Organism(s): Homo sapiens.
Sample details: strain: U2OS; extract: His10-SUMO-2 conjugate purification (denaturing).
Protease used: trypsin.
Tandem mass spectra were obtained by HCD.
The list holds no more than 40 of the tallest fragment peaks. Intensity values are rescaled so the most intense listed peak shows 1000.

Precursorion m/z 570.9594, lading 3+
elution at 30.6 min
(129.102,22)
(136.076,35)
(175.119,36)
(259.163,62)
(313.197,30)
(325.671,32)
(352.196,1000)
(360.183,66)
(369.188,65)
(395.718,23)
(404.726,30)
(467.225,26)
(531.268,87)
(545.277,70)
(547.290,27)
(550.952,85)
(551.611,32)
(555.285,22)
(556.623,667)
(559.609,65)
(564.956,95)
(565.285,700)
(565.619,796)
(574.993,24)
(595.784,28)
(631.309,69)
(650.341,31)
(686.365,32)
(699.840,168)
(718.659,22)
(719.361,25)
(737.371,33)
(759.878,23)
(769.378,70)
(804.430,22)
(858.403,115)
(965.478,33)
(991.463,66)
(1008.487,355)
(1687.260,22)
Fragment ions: 129.102 a1 | 175.119 y1 | 259.163 y4++ | 313.197 b2 | 325.671 b5++ | 352.196 y6++ | 360.183 b6-H2O++ | 369.188 b6++ | 531.268 y10++ | 564.956 p-H2O+++ | 565.285 p-NH3+++ | 565.619 p-NH3+++ M+1 | 595.784 y11++ | 631.309 y12++ | 650.341 b5 | 686.365 y6-NH3 | 699.840 y13++ | 719.361 b6-H2O | 737.371 b6 | 759.878 b14-H2O++ | 769.378 y14-NH3++ | 858.403 y8-NH3 | 991.463 b9-NH3 | 1008.487 b9
Match: (+43.01)-LRHAESVGDGERVSR 99%
Modified residues: carbamylation on the N-terminus; Calculated monoisotopic mass: 1709.8557 Da; Precursor mass error: +0.4 ppm; Intensity explained: 77%; Bond coverage: 8 of 14; From protein: Alpha-2-macroglobulin receptor-associated protein (LRPAP1, P30533); Location: 305-319; Organism: Homo sapiens; Neutral mass: 1709.856 Da; Residues the ladder does not order: L1-R2, V7-D9, G10-E11, R12-S14